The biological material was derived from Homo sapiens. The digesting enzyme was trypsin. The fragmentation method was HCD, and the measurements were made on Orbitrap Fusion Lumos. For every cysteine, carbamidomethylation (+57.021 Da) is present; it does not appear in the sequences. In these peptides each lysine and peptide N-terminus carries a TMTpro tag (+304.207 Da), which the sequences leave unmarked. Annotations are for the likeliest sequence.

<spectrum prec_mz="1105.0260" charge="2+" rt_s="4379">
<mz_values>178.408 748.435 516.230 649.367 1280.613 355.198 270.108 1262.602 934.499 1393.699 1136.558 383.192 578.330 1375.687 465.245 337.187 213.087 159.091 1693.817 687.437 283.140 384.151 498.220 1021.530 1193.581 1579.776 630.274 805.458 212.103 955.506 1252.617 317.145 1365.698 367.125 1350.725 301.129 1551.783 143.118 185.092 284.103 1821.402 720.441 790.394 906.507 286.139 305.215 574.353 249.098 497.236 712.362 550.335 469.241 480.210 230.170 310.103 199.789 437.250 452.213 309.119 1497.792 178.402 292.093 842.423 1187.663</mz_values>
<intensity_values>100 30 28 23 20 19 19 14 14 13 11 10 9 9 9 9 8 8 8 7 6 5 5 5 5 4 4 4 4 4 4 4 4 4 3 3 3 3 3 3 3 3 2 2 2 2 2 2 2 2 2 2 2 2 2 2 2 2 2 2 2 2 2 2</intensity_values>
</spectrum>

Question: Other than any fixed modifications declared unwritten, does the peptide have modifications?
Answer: No.

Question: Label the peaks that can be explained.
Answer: [(159.091, "imm(W)"), (185.092, "internal-PD-CO"), (212.103, "internal-NP"), (213.087, "internal-PD"), (270.108, "internal-PDG"), (286.139, "y3-H2O"), (301.129, "internal-WN"), (305.215, "cleaved tag"), (383.192, "internal-PDGI"), (384.151, "internal-NPDG"), (437.250, "a1"), (465.245, "b1"), (498.220, "y5-H2O"), (516.230, "y5"), (550.335, "a2"), (578.330, "b2"), (630.274, "y6"), (649.367, "b3"), (720.441, "a4"), (748.435, "b4"), (805.458, "b5"), (906.507, "a6"), (934.499, "b6"), (1021.530, "b7"), (1136.558, "b8"), (1193.581, "b9"), (1252.617, "a10"), (1262.602, "b10-H2O"), (1280.613, "b10"), (1365.698, "a11"), (1375.687, "b11-H2O"), (1393.699, "b11"), (1551.783, "a12"), (1579.776, "b12"), (1693.817, "b13")]

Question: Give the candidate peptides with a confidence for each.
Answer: CIAVGESDGSIWNPDGID
Certainty: near certain

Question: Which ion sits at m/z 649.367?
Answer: m/z 649.367: b3, the first 3 residues (CIA), charge 1+.

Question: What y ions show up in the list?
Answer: y5 and y6.

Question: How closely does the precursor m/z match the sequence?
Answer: theoretical_mz=1105.0238; error=+2.0 ppm.